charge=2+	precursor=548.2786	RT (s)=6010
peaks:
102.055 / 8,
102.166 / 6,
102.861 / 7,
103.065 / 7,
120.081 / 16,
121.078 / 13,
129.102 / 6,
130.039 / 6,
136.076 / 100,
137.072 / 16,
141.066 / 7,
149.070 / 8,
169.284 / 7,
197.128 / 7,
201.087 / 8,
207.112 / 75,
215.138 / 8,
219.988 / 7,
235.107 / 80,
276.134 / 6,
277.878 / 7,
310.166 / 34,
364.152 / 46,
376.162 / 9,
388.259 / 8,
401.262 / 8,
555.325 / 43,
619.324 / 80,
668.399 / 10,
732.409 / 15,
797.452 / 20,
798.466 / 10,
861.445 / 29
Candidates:
* YAELPLM(ox)SR, 90%
Monoisotopic mass: 1094.5430 Da; Precursor mass error: -0.4 ppm; Share of listed intensity explained: 75%
Peak labels:
mz,ion
619.32,y5
310.17,y5 2+
732.41,y6
861.45,y7
235.11,b2
364.15,b3
555.33,y5-CH4SO
797.45,y7-CH4SO
207.11,a2
201.09,int AE
102.06,imm E
136.08,imm Y

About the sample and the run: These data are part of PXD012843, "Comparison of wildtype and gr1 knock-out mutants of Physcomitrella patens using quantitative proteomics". The biological material was derived from Physcomitrium patens. Conditions of this sample: material: protonema; treatment: high light; time: 1 h; mixed genotypes: wild type background (plastid roGFP2 sensor line) and gr1 knockout. Digestion enzyme: trypsin. Fragmentation by HCD; spectra measured on Q Exactive.